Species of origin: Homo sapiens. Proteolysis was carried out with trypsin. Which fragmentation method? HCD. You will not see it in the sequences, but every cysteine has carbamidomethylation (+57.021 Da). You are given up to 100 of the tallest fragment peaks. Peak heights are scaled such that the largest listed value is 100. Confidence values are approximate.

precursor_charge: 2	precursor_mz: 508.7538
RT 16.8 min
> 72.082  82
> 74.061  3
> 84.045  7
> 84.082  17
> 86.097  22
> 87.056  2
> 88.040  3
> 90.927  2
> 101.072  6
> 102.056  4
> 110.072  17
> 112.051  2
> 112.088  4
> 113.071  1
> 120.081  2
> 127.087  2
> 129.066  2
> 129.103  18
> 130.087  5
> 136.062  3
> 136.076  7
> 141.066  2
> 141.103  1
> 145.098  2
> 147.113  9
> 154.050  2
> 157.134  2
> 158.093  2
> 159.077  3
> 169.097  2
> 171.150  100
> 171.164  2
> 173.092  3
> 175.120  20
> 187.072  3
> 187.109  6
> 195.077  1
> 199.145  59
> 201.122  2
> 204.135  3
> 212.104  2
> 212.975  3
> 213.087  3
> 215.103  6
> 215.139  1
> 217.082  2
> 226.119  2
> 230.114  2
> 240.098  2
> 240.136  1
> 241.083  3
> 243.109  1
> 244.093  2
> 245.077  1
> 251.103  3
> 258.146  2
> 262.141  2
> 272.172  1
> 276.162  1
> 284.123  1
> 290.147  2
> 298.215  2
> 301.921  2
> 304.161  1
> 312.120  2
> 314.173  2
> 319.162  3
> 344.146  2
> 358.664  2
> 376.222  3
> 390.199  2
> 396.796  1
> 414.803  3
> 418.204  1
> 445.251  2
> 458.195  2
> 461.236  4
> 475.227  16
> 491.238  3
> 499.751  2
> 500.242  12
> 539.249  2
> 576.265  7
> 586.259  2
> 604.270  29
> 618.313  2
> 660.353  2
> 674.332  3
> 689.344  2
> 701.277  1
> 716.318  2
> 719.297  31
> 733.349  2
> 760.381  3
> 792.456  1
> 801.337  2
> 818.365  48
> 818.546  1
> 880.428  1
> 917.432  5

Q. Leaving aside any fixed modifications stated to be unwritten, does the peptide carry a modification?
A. Modifications to report: none.

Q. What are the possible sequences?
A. VVVDEGQDR
Certainty: very high, 99%

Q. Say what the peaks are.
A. 175.120 y1, 290.147 y2, 418.204 y3, 475.227 y4, 604.270 y5, 719.297 y6, 818.365 y7, 917.432 y8, 199.145 b2, 298.215 b3, 158.093 y1-NH3, 586.259 y5-H2O, 801.337 y7-NH3, 171.150 a2, 499.751 p-H2O²⁺, 500.242 p-NH3²⁺, 159.077 internal-EG-CO, 187.072 internal-EG, 187.109 internal-VD-CO, 215.103 internal-VD, 217.082 internal-DE-CO, 244.093 internal-QD, 245.077 internal-DE, 314.173 internal-VVD, 344.146 internal-VDE, 72.082 imm V, 84.045 imm E-H2O, 88.040 imm D, 101.072 imm Q, 102.056 imm E, 112.088 imm R-NH3

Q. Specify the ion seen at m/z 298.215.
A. That's b3 at m/z 298.215, in other words the first 3 residues (VVV), charge 1+.

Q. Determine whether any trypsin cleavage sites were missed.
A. No, none.

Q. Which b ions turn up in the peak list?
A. b2 and b3.